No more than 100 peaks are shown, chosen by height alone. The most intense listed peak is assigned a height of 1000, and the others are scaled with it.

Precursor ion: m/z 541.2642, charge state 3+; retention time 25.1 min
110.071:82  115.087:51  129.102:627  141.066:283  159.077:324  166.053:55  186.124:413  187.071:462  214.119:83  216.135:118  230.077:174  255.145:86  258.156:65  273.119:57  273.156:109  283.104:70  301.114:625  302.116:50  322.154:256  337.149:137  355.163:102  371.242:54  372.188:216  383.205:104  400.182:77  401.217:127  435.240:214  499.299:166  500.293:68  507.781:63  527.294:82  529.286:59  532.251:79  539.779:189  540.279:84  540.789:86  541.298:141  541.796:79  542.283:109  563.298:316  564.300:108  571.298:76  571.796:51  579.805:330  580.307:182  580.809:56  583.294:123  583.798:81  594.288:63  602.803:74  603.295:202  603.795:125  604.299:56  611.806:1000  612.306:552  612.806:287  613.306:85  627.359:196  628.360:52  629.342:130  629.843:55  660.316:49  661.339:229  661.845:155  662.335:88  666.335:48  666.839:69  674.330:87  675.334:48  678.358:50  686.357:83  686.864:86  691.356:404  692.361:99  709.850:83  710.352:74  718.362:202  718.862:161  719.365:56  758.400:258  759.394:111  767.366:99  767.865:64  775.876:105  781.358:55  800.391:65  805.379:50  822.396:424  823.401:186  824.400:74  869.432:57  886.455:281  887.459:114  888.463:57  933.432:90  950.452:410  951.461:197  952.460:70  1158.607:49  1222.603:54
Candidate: ADNVGSKQMQQIRM(ox)
P(correct): 99%
Close rivals: nothing close
Modifications: oxidation on M14 | Chemical formula: C64H112N22O23S2 | Precursor mass error: -0.3 ppm | Matched intensity: 79% | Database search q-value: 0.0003 | Neutral mass: 1620.771 Da | Residues the ladder does not order: S6-K7
Peak assignments: 159.077 is a2 | 166.053 is y1 | 186.124 is internal-NV-CO | 187.071 is b2 | 214.119 is internal-NV | 216.135 is internal-SK | 230.077 is internal-DN | 255.145 is internal-GSK-H2O | 258.156 is y2-CH4SO | 273.119 is a3 | 273.156 is internal-GSK | 283.104 is b3-H2O | 301.114 is b3 | 302.116 is b3 13C | 322.154 is y2 | 371.242 is y3-CH4SO | 372.188 is a4 | 400.182 is b4 | 401.217 is internal-GSKQ | 435.240 is y3 | 499.299 is y4-CH4SO | 563.298 is y4 | 564.300 is y4 13C | 579.805 is y10-CH4SO++ | 580.307 is y10-CH4SO++ 13C | 580.809 is y10-CH4SO++ 13C2 | 583.294 is y9++ | 583.798 is y9++ 13C | 602.803 is y10-H2O++ | 603.295 is y10-NH3++ | 603.795 is y10-NH3++ 13C | 604.299 is y10-NH3++ 13C2 | 611.806 is y10++ | 612.306 is y10++ 13C | 612.806 is y10++ 13C2 | 613.306 is y10++ 13C3 | 627.359 is y5-CH4SO | 628.360 is y5-CH4SO 13C | 629.342 is y11-CH4SO++ | 629.843 is y11-CH4SO++ 13C | 661.339 is y11++ | 661.845 is y11++ 13C | 674.330 is y5-NH3 | 675.334 is y5-NH3 13C | 686.357 is y12-CH4SO++ | 686.864 is y12-CH4SO++ 13C | 691.356 is y5 | 692.361 is y5 13C | 709.850 is y12-NH3++ | 710.352 is y12-NH3++ 13C | 718.362 is y12++ | 718.862 is y12++ 13C | 719.365 is y12++ 13C2 | 758.400 is y6-CH4SO | 767.366 is y13-NH3++ | 767.865 is y13-NH3++ 13C | 775.876 is y13++ | 800.391 is b8 | 822.396 is y6 | 823.401 is y6 13C | 824.400 is y6 13C2 | 886.455 is y7-CH4SO | 887.459 is y7-CH4SO 13C | 888.463 is y7-CH4SO 13C2 | 933.432 is y7-NH3 | 950.452 is y7 | 951.461 is y7 13C | 952.460 is y7 13C2 | 1158.607 is y10-CH4SO | 1222.603 is y10

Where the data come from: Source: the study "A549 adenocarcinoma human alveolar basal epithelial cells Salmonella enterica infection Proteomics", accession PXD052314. Species listed for the study: Escherichia coli and Homo sapiens. Experimental condition: strain: A549; material: cells. No enzymatic digestion preceded the measurement of these peptides. Instrument used: Orbitrap Exploris 480. Fragmentation used: HCD.